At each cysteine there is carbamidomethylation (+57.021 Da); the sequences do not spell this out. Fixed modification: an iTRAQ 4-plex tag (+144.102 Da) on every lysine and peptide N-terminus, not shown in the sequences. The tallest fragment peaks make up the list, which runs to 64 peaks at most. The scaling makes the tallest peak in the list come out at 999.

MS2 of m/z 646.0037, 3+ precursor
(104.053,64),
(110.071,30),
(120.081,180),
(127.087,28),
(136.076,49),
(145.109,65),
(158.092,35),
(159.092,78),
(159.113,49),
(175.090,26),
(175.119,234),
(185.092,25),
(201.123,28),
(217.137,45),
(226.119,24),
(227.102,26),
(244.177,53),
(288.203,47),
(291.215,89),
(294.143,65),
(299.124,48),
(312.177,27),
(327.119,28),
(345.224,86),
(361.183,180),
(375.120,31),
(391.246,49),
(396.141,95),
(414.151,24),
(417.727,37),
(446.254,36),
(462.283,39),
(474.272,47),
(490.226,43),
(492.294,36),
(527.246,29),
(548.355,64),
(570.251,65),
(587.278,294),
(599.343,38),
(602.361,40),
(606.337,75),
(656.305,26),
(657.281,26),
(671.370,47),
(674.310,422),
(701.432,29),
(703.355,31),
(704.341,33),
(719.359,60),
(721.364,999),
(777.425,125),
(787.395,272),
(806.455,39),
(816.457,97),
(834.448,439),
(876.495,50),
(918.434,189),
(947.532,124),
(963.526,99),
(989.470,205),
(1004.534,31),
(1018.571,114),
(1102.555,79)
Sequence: VFTNDILAMLSPEGER (prob. 99%)
Theoretical neutral mass: 1934.9893 Da
Bond coverage: 14 of 15
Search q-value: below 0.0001
Order taken from the database: G14-E15
Fragment ions: y1 175.119, y3 361.183, y4 490.226, y5 587.278, y5++ 294.143, y6 674.310, y7 787.395, y8 918.434, y9 989.470, y10 1102.555, b1 244.177, b2 391.246, b3 492.294, b4 606.337, b5 721.364, b6 834.448, b7 947.532, b8 1018.571, y1-NH3 158.092, y5-NH3 570.251, y6-H2O 656.305, y6-NH3 657.281, b5-H2O 703.355, b5-NH3 704.341, a6 806.455, int. SP 185.092, int. LS 201.123, int. PE 227.102, immonium M 104.053, immonium F 120.081, whole tag 145.109

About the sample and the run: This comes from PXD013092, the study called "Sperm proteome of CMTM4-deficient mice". The material is from Mus musculus. Sample conditions: material: sperm; itraq mix: Cmtm4 knockout and wild type. Digestion of the proteins employed trypsin. Data acquired on Q Exactive.